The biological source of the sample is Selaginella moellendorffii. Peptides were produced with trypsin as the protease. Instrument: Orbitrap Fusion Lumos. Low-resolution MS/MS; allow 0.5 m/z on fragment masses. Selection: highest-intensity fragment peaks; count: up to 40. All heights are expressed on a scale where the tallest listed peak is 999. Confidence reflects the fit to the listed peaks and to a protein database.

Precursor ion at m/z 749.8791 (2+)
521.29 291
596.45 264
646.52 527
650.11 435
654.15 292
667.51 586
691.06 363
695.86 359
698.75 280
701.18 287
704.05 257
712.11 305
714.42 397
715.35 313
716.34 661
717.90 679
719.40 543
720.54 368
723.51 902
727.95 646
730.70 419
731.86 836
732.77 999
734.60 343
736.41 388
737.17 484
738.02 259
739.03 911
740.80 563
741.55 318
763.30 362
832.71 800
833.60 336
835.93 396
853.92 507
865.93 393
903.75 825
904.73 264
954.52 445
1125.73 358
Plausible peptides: {"VTEEHASVSANVQK": 0.90}
Mods: none; Mass error: +0.9 ppm; Share of listed intensity explained: 26%; From protein: NAB domain-containing protein (SELMODRAFT_126235, D8SW70); Position in protein: 237-250; Species: Selaginella moellendorffii; Observed mass: 1497.744 Da
Interpreted peaks: 596.45 is b5; 646.52 is y6; 650.11 is y12^2; 667.51 is b6; 740.80 is precursor-H2O^2; 832.71 is y8; 833.60 is y8 iso1; 903.75 is y9; 904.73 is y9 iso1; 1125.73 is b11